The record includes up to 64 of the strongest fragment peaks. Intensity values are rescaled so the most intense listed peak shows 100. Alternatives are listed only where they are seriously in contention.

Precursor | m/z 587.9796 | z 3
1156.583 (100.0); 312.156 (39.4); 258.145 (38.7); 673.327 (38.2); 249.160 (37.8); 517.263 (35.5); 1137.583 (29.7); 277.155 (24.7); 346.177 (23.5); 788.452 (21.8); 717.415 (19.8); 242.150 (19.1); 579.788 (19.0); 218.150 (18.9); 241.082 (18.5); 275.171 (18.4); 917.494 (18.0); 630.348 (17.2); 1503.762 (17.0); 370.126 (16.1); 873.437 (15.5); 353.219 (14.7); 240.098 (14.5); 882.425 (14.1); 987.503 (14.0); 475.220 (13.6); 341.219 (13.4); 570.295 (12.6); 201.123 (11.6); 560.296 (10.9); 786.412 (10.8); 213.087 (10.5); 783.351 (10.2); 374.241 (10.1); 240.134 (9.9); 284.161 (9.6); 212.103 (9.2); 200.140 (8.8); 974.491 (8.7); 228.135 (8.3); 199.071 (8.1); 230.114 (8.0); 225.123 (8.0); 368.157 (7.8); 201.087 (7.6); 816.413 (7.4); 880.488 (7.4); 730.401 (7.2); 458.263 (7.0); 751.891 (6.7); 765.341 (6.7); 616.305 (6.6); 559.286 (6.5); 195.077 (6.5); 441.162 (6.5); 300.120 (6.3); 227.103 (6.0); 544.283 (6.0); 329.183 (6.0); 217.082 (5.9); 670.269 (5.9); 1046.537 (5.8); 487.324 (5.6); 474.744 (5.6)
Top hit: IQQQQQQHILPSDAK (fairly high)
Chemical formula: C75H124N24O25
Monoisotopic mass: 1760.9169 Da
Precursor error: +0.0 ppm
Matched intensity: 17%
Backbone bonds with an ion: 5 of 14
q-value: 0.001
Source protein: Filament protein FIN1 (FIN1, Q03898)
Protein positions: 152-166
Measured neutral mass: 1760.917 Da
Annotated peaks:
1156.583 (100.0) ?; 312.156 (39.4) ?; 258.145 (38.7) ?; 673.327 (38.2) ?; 249.160 (37.8) ?; 517.263 (35.5) y5; 1137.583 (29.7) ?; 277.155 (24.7) ?; 346.177 (23.5) ?; 788.452 (21.8) ?; 717.415 (19.8) ?; 242.150 (19.1) b2; 579.788 (19.0) ?; 218.150 (18.9) y2; 241.082 (18.5) ?; 275.171 (18.4) ?; 917.494 (18.0) ?; 630.348 (17.2) y6; 1503.762 (17.0) y13-NH3; 370.126 (16.1) ?; 873.437 (15.5) ?; 353.219 (14.7) ?; 240.098 (14.5) ?; 882.425 (14.1) ?; 987.503 (14.0) ?; 475.220 (13.6) ?; 341.219 (13.4) ?; 570.295 (12.6) ?; 201.123 (11.6) y2-NH3; 560.296 (10.9) y10-NH3^2+; 786.412 (10.8) ?; 213.087 (10.5) ?; 783.351 (10.2) ?; 374.241 (10.1) ?; 240.134 (9.9) ?; 284.161 (9.6) ?; 212.103 (9.2) ?; 200.140 (8.8) y2-H2O; 974.491 (8.7) ?; 228.135 (8.3) ?; 199.071 (8.1) ?; 230.114 (8.0) ?; 225.123 (8.0) b2-NH3; 368.157 (7.8) ?; 201.087 (7.6) ?; 816.413 (7.4) y14-NH3^2+; 880.488 (7.4) y8; 730.401 (7.2) ?; 458.263 (7.0) ?; 751.891 (6.7) y13-H2O^2+; 765.341 (6.7) ?; 616.305 (6.6) ?; 559.286 (6.5) ?; 195.077 (6.5) ?; 441.162 (6.5) ?; 300.120 (6.3) ?; 227.103 (6.0) ?; 544.283 (6.0) ?; 329.183 (6.0) ?; 217.082 (5.9) ?; 670.269 (5.9) ?; 1046.537 (5.8) ?; 487.324 (5.6) ?; 474.744 (5.6) ?

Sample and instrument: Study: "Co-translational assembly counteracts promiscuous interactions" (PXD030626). The sample comes from Saccharomyces cerevisiae. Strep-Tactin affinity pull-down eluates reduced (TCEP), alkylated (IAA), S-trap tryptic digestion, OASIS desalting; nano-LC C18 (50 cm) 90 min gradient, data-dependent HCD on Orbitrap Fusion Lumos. Conditions of this sample: material: affinity pull-down eluate. The digest was prepared with trypsin. Instrument | Orbitrap Fusion Lumos. Fragment m/z values are singly charged equivalents where a charge could be assigned, and as recorded otherwise.